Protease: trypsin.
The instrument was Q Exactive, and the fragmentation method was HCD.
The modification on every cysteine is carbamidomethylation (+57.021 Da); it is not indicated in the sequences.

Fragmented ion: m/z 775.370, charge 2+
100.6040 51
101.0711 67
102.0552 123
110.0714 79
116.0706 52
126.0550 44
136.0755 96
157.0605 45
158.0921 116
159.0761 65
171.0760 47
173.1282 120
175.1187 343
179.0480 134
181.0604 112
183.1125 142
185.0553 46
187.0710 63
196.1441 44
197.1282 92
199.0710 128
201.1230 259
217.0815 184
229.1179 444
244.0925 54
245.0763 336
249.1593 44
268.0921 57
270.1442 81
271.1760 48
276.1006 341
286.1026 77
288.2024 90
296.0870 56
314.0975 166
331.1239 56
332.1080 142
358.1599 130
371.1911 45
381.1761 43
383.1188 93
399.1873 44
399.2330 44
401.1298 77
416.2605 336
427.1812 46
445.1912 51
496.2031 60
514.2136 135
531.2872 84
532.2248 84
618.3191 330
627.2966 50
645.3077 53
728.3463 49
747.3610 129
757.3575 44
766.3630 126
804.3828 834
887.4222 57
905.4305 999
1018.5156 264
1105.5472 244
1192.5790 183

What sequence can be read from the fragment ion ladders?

Neutral mass 1548.725 Da (precursor m/z 775.370, 2+).

y ions read from the C-terminal end; the starting point is water plus a proton (19.018):
y1 175.1187: +156.1009 = R
y2 288.2024: +113.0837 = L/I
y3 416.2605: +128.0581 = Q
y4 531.2872: +115.0267 = D
y5 618.3191: +87.0319 = S
y6 747.3610: +129.0419 = E
y7 804.3828: +57.0218 = G
y8 905.4305: +101.0477 = T
y9 1018.5156: +113.0851 = L/I
y10 1105.5472: +87.0316 = S
y11 1192.5790: +87.0318 = S
The whole peptide (MH+) lies 357.15 above the last y ion, matching unidentified residues

The b ladder begins at 1.007 (a proton) and is read from the N-terminus:
b2 229.1179: +228.1106 = perhaps D + L/I, or E + V, or M + P (order unknown)
b3 358.1599: +129.0420 = E
b4 445.1912: +87.0313 = S
b5 532.2248: +87.0336 = S
b6 645.3077: +113.0829 = L/I

That gives <228.1106>ESSLTGESDQLR; these steps do not settle the rest. L stands for leucine or isoleucine, which have the same mass.

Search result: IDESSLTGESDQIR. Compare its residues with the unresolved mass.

ID accounts for the 228.1106 gap (calc. 228.111).
Whole peptide: calculated 1548.727 Da, measured 1548.725.

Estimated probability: 99%
Ions assigned: imm. Q = 101.0711, imm. E = 102.0552, y1-17 = 158.0921, internal-TG = 159.0761, y1 = 175.1187, internal-GE = 187.0710, internal-ES-18 = 199.0710, a2 = 201.1230, internal-ES = 217.0815, b2 = 229.1179, internal-DQ = 244.0925, internal-DE = 245.0763, y2-17 = 271.1760, y2 = 288.2024, internal-DES-18 = 314.0975, internal-SDQ = 331.1239, internal-DES = 332.1080, b3 = 358.1599, y3-17 = 399.2330, y3 = 416.2605, b4-18 = 427.1812, b4 = 445.1912, b5-18 = 514.2136, y4 = 531.2872, b5 = 532.2248, y5 = 618.3191, b6-18 = 627.2966, b6 = 645.3077, b7-18 = 728.3463, y6 = 747.3610, precursor-18^2 = 766.3630, y7 = 804.3828, y8-18 = 887.4222, y8 = 905.4305, y9 = 1018.5156, y10 = 1105.5472, y11 = 1192.5790